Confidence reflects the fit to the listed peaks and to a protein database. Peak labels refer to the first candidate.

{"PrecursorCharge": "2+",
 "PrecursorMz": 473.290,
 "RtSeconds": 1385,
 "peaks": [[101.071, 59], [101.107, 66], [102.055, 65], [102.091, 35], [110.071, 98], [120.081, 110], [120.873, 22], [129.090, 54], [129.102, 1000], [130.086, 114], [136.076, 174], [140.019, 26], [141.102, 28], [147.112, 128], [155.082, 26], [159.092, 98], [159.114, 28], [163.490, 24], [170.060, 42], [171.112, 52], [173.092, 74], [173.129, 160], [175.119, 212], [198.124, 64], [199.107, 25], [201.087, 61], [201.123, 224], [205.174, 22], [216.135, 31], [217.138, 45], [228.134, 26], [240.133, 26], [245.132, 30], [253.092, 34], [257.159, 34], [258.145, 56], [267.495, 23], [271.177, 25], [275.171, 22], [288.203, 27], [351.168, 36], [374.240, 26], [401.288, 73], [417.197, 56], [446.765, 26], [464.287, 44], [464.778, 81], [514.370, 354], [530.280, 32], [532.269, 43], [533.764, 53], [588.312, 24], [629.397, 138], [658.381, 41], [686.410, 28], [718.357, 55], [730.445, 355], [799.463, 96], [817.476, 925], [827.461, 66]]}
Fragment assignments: a1 101.107, y1 175.119, b2-18 198.124, b2-17 199.107, b2 216.135, y2-17 271.177, y2 288.203, y3 401.288, STDL internal 417.197, p-18^2+ 464.287, p-17^2+ 464.778, y4 514.370, y5 629.397, b6 658.381, y6 730.445, y7-18 799.463, y7 817.476
Call: KSTDLLIR
Match confidence: near certain
Next best: none
PTMs: none; Formula: C41H76N12O13; Calculated mass: 944.5655 Da; Matched intensity: 43%; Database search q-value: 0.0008; Observed mass: 944.565 Da; Termini: one end was not made by the enzyme; Order not shown by the fragments: none

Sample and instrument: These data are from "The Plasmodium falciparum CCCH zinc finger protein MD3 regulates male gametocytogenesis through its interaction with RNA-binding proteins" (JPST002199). Recorded for this sample: organism: Plasmodium falciparum. Peptides were produced with trypsin as the protease. Which fragmentation method? HCD.